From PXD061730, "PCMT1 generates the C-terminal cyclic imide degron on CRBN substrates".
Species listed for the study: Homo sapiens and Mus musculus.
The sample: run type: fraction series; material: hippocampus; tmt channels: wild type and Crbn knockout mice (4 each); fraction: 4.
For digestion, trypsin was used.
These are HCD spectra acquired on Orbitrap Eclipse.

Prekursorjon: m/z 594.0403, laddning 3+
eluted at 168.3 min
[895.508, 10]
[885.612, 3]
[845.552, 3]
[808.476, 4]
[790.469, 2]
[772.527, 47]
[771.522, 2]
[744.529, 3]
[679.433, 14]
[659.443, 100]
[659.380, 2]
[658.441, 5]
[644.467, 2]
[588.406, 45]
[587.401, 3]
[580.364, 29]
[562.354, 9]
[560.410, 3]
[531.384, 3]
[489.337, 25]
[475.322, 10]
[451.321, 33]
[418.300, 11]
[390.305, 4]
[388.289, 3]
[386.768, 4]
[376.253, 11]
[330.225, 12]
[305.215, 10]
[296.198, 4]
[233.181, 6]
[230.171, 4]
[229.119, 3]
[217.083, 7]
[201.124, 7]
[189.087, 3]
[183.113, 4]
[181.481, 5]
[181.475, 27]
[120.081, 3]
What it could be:
* [+304.2071]-ALVALLSEVEK[+304.2071] | 0.99
Chemical formula: C69[13C]14H144N14[15N]4O23
Calculated mass: 1779.1003 Da
Precursor mass error: -0.7 ppm
Share of listed intensity explained: 77%
Bonds covered: 10 of 10
Organism: Mus musculus
Measured neutral mass: 1779.099 Da
Residues the ladder does not order: none
Labelled peaks: internal LS-H2O (183.113); internal SE-CO (189.087); internal LS (201.124); internal SE (217.083); internal EV (229.119); cleaved tag (305.215); b1 (376.253); y1 (451.321); b2 (489.337); a3 (560.410); y2-H2O (562.354); y2 (580.364); b3 (588.406); b4 (659.443); y3 (679.433); a5 (744.529); b5 (772.527); y4-H2O (790.469); y4 (808.476); b6 (885.612); y5 (895.508)